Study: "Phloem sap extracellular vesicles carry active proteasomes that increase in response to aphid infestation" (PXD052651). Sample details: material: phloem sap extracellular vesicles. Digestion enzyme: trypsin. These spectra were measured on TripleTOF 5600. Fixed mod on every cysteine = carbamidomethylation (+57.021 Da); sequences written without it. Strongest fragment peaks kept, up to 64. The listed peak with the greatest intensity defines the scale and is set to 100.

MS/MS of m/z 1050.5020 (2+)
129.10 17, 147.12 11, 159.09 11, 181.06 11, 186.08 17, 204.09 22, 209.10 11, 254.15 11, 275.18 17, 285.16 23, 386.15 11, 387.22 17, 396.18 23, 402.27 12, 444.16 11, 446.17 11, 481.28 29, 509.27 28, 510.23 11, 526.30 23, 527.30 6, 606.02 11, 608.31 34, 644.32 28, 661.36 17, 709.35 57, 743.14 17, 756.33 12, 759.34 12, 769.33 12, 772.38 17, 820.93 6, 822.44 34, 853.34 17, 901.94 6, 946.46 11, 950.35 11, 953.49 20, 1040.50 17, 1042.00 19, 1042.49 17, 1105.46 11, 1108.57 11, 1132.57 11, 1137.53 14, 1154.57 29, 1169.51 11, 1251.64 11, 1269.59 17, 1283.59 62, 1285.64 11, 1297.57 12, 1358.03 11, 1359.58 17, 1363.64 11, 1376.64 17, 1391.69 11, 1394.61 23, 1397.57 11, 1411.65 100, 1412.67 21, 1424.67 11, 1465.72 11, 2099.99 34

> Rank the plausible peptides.
AGLGNLYQENSMLTFEGQK (prob. 99%)

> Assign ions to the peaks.
  608.31 y5
  709.35 y6
  822.44 y7
  953.49 y8
  1040.50 y9
  1154.57 y10
  1283.59 y11
  1411.65 y12
  526.30 b6
  946.46 b9
  1391.69 b13
  1137.53 y10-17
  1394.61 y12-17
  396.18 b5-17
  509.27 b6-17
  1042.49 b10-18
  1042.00 precursor-17^2
  285.16 internal LGN

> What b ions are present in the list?
b6, b9 and b13.

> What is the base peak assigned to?
Ion y12 is the peak at m/z 1411.65: the last 12 residues (QENSMLTFEGQK), charge 1+.

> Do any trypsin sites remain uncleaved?
None were missed.